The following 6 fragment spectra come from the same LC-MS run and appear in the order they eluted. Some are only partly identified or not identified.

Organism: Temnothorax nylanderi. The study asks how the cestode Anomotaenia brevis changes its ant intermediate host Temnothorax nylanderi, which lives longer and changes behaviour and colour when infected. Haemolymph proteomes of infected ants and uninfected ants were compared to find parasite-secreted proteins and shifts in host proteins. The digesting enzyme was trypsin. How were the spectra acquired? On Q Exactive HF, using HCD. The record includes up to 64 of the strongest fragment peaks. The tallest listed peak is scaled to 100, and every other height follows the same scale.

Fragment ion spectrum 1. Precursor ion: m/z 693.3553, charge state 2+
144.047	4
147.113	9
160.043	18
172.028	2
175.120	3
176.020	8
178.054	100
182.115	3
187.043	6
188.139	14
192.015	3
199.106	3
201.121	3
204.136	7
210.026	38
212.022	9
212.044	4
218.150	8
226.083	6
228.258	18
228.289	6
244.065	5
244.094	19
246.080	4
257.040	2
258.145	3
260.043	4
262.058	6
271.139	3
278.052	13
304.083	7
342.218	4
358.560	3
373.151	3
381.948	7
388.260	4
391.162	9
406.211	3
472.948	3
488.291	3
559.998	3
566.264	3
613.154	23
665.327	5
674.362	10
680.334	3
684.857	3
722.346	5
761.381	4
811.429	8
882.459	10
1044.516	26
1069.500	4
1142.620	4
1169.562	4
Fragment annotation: y1 (147.113) | y2 (218.150) | y5 (488.291) | y6 (674.362) | y7 (811.429) | y7++ (406.211) | y8 (882.459) | y10 (1142.620) | b2 (244.094) | b3 (391.162) | b9 (1069.500) | y2-NH3 (201.121) | b2-H2O (226.083) | b3-H2O (373.151) | NGV internal (271.139)
Putative peptide: QN[Deamidated]FIAHWNGVAK
Confidence: 65%
Also possible: Q[Deamidated]NFIAHWNGVAK, 35%
Neutral mass: 1384.696 Da

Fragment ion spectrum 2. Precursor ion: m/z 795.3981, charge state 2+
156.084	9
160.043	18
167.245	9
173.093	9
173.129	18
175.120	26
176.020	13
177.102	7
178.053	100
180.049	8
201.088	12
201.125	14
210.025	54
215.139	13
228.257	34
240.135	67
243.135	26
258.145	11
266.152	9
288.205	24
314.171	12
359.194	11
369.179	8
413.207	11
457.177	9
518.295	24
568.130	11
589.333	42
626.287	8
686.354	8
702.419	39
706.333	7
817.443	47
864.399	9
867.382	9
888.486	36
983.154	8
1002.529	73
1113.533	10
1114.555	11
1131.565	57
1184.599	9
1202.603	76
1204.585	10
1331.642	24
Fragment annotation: y1 (175.120) | y2 (288.205) | y4 (518.295) | y5 (589.333) | y6 (702.419) | y7 (817.443) | y8 (888.486) | y9 (1002.529) | y10 (1131.565) | y11 (1202.603) | y12 (1331.642) | b3 (258.145) | y10-NH3 (1114.555) | y11-H2O (1184.599) | b3-H2O (240.135) | b4-H2O (369.179) | AT internal (173.093) | SL-CO internal (173.129) | EA internal (201.088) | SL internal (201.125) | LE-CO internal (215.139) | LE internal (243.135) | LEA internal (314.171)
Putative peptide: GSLEAENADLATELR as its M+1 isotope
Confidence: 99%
Also possible: -
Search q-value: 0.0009; Neutral mass: 1588.782 Da (M+1 peak)

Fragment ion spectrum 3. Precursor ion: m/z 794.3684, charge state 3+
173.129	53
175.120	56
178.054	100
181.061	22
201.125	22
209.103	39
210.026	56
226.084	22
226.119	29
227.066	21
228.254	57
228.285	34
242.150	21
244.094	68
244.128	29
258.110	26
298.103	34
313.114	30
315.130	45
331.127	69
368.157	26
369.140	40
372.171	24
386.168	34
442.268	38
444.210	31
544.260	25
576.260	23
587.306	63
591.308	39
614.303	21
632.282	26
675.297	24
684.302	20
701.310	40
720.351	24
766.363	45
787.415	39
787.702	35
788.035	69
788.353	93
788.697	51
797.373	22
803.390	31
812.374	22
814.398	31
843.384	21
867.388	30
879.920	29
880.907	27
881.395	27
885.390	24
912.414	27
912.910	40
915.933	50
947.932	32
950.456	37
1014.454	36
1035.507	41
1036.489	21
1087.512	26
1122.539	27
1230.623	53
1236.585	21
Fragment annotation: y1 (175.120) | y5 (591.308) | y6 (720.351) | y7 (867.388) | y8 (1014.454) | y9++ (576.260) | y13++ (843.384) | b2 (244.094) | b3 (315.130) | b4 (386.168) | y4-NH3++ (244.128) | y7-CH4SO (803.390) | y8-CH4SO (950.456) | y9-CH4SO (1087.512) | y9-CH4SO++ (544.260) | b2-H2O (226.084) | b2-NH3 (227.066) | b3-NH3 (298.103) | b4-H2O (368.157) | b4-NH3 (369.140) | b15-H2O++ (885.390) | AAV internal (242.150) | DAA internal (258.110)
Putative peptide: QDAAVAHYIEEHFM[Oxidation]ESLSER as its M+3 isotope
Confidence: 99%
Also possible: -
Neutral mass: 2380.083 Da (M+3 peak)

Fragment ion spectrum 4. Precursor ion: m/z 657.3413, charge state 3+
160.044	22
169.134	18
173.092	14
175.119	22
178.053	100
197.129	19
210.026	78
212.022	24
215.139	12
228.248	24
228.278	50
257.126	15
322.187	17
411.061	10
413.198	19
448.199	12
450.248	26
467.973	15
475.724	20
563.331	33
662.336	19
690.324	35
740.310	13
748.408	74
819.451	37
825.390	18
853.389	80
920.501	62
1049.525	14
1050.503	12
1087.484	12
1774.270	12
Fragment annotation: y1 (175.119) | y2 (322.187) | y3 (450.248) | y4 (563.331) | y6 (748.408) | y7 (819.451) | y8 (920.501) | b5 (690.324) | b6 (853.389) | b7++ (475.724) | b8 (1049.525) | a2 (215.139) | a6 (825.390) | PV-CO internal (169.134) | TA internal (173.092) | PV internal (197.129) | AGQ internal (257.126) | YHF internal (448.199)
Putative peptide: LEYHFYPVTAGQIQFR as its M+1 isotope
Confidence: 99%
Also possible: -
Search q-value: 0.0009; Neutral mass: 1969.002 Da (M+1 peak)

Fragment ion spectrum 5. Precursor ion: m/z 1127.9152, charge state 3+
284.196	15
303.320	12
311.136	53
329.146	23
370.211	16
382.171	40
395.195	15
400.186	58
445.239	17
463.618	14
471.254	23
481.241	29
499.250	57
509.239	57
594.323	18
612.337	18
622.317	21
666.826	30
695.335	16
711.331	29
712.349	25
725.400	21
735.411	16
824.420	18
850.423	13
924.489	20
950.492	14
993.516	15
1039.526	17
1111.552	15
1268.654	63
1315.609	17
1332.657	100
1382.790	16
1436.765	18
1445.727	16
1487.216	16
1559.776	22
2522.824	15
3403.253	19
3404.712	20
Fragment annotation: y3 (395.195) | y4 (509.239) | y5 (622.317) | y6 (735.411) | y11 (1332.657) | y11++ (666.826) | y12 (1445.727) | y13 (1559.776) | b3 (329.146) | b4 (400.186) | b5 (499.250) | b6 (612.337) | y4-CH4SO (445.239) | y11-CH4SO (1268.654) | y11-NH3 (1315.609) | b3-H2O (311.136) | b4-H2O (382.171) | b5-H2O (481.241) | b6-H2O (594.323) | b10-H2O (993.516) | a5 (471.254) | AVI internal (284.196) | QLQ internal (370.211) | PNQEEL internal (711.331)
Putative peptide: EAQAVINN[Deamidated]LGAQLQQQLNLPNQEELINTM[Oxidation]K as its M+2 isotope
Confidence: 35%
Also possible: EAQAVIN[Deamidated]NLGAQLQQQLNLPNQEELINTM[Oxidation]K as its M+2 isotope, 25%; EAQAVINNLGAQLQ[Deamidated]QQLNLPNQEELINTM[Oxidation]K as its M+2 isotope, 5%; EAQAVINNLGAQLQQ[Deamidated]QLNLPNQEELINTM[Oxidation]K as its M+2 isotope, 5%
Neutral mass: 3380.724 Da (M+2 peak)

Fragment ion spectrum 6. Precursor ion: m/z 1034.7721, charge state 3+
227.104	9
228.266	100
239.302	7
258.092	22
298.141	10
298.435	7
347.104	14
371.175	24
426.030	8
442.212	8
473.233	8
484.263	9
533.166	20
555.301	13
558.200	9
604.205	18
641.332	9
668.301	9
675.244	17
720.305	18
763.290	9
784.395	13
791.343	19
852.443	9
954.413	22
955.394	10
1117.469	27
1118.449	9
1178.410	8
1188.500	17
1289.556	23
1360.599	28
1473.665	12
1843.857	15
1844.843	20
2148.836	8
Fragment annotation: y3 (473.233) | y5 (720.305) | y6 (791.343) | y7 (954.413) | y8 (1117.469) | y9 (1188.500) | y10 (1289.556) | y11 (1360.599) | y12 (1473.665) | y15 (1843.857) | b3 (347.104) | b5 (533.166) | b6 (604.205) | b7 (675.244) | PE internal (227.104) | PC[Carbamidomethyl] internal (258.092) | PEA internal (298.141) | PC[Carbamidomethyl]L internal (371.175) | APC[Carbamidomethyl]L internal (442.212) | PC[Carbamidomethyl]LL internal (484.263) | PC[Carbamidomethyl]LLA internal (555.301)
Putative peptide: DAC[Carbamidomethyl]DAAAN[Deamidated]GNPEAPC[Carbamidomethyl]LLATAYYASC[Carbamidomethyl]YYK as its M+1 isotope
Confidence: 70%
Also possible: DAC[Carbamidomethyl]DAAANGN[Deamidated]PEAPC[Carbamidomethyl]LLATAYYASC[Carbamidomethyl]YYK as its M+1 isotope, 20%
Neutral mass: 3101.294 Da (M+1 peak)